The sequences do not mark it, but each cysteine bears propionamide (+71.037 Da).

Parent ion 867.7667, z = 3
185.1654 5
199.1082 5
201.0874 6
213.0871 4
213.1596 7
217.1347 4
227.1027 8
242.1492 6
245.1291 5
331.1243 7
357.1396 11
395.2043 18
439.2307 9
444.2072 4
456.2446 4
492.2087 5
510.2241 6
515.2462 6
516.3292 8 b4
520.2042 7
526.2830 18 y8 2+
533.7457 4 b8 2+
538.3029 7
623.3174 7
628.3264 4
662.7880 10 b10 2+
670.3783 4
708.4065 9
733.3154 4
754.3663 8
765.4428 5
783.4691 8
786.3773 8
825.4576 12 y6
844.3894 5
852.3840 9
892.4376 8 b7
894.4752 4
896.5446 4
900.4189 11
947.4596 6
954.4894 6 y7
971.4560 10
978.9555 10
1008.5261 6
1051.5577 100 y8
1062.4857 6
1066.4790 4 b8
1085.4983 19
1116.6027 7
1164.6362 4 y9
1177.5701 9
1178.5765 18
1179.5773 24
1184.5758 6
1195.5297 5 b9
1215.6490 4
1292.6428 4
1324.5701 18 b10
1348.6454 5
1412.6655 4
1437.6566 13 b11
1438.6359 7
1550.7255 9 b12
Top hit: RVFIM[+15.9949]DNCEELIPEYLNFIR (0.90)
Modified residues: oxidation on M5
Elemental formula: C117H181N29O34S2
Calculated mass: 2600.2767 Da
Share of listed intensity explained: 37%
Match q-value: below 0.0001
Taxon: Bos taurus
Neutral mass: 2600.278 Da

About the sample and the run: Material from Bos taurus was analysed. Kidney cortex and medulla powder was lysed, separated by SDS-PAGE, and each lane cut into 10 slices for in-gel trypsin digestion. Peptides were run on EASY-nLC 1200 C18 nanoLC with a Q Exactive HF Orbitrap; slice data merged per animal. The sample: strain: German Holstein; material: kidney cortex and medulla; medium: total mixed ration, 15% crude protein. The digesting enzyme was trypsin. The measurements were made on Q Exactive HF.